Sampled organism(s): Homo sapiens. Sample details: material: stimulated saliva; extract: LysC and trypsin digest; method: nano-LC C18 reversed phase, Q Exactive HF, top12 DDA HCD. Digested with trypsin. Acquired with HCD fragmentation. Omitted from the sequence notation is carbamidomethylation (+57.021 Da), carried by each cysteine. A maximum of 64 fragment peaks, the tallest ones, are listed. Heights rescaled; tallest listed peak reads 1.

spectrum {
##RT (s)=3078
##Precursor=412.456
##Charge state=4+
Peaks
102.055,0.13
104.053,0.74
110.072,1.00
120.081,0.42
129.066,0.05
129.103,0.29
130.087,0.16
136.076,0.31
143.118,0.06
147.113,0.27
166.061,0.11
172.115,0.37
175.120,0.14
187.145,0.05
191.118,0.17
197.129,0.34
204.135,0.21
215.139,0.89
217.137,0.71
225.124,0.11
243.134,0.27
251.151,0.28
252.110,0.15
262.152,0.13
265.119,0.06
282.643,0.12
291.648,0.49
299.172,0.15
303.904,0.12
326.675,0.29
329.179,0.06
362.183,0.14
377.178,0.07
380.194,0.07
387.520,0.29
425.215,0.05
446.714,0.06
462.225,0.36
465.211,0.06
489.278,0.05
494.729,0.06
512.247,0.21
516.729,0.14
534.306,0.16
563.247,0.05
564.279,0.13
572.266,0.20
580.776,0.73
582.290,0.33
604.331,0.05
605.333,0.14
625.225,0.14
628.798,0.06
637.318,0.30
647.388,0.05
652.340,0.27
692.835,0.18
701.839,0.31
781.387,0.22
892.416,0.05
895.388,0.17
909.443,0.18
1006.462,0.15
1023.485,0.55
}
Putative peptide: MIELHNQEYREGK
Reliability: 99%
Formula: C70H111N21O23S
Explained intensity: 68%
Backbone bonds with an ion: 10 of 12
From protein: Procathepsin L (CTSL, P07711)
Position in protein: 58-70
Organism: Homo sapiens
Residues whose order the peaks leave open: M1-I2, R10-E11
Labelled peaks: imm. E at 102.055 | imm. M at 104.053 | imm. H at 110.072 | y1-H2O at 129.103 | y1-NH3 at 130.087 | imm. Y at 136.076 | y1 at 147.113 | y2 at 204.135 | IE-CO internal at 215.139 | a2 at 217.137 | IE-H2O internal at 225.124 | IE internal at 243.134 | LH internal at 251.151 | HN internal at 252.110 | y5^2+ at 326.675 | ELH-H2O internal at 362.183 | ELH internal at 380.194 | y9^3+ at 387.520 | y10^3+ at 425.215 | y7-NH3^2+ at 446.714 | y4 at 489.278 | y8^2+ at 512.247 | y9-NH3^2+ at 572.266 | y9^2+ at 580.776 | y10-NH3^2+ at 628.798 | y10^2+ at 637.318 | y5 at 652.340 | y11-H2O^2+ at 692.835 | y11^2+ at 701.839 | y6 at 781.387 | y7-NH3 at 892.416 | y7 at 909.443 | y8-NH3 at 1006.462 | y8 at 1023.485